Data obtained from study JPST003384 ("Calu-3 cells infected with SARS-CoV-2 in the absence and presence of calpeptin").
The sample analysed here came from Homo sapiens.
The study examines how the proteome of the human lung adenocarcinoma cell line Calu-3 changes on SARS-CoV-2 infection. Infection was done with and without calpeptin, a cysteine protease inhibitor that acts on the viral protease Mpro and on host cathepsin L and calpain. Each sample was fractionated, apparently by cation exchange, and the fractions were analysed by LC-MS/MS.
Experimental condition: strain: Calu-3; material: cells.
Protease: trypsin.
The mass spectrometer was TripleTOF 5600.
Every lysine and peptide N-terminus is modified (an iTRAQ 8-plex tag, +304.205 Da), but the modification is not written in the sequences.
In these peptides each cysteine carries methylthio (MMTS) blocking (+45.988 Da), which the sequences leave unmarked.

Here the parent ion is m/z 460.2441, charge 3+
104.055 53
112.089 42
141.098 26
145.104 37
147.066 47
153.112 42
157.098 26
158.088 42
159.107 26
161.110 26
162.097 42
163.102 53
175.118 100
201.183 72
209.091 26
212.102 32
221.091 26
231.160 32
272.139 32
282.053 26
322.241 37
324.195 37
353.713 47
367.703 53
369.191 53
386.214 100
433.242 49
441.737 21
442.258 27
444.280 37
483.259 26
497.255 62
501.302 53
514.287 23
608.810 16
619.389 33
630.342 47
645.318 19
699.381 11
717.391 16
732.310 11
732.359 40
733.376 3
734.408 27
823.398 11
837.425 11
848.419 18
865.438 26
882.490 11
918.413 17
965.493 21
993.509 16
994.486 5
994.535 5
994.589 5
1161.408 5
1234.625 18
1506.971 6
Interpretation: RGESMQPNR
Confidence: confident
Elemental formula: C48[13C]7H95N20[15N]O18S; Matched intensity: 47%; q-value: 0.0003; Taxon: Homo sapiens
Fragment ions:
ion	m/z
y1	175.118
y3	386.214
b6^2	497.255
y3-NH3	369.191
b4^2	367.703
Imm-M	104.055
b2-NH3	501.302
b3-NH3	630.342
y6	732.359
b3^2	324.195
a3	619.389
PN internal	212.102
b1^2	231.160
y2-NH3	272.139
b4	734.408
b5	865.438
y5	645.318
b5-NH3	848.419
y8	918.413
b4-NH3	717.391
b6	993.509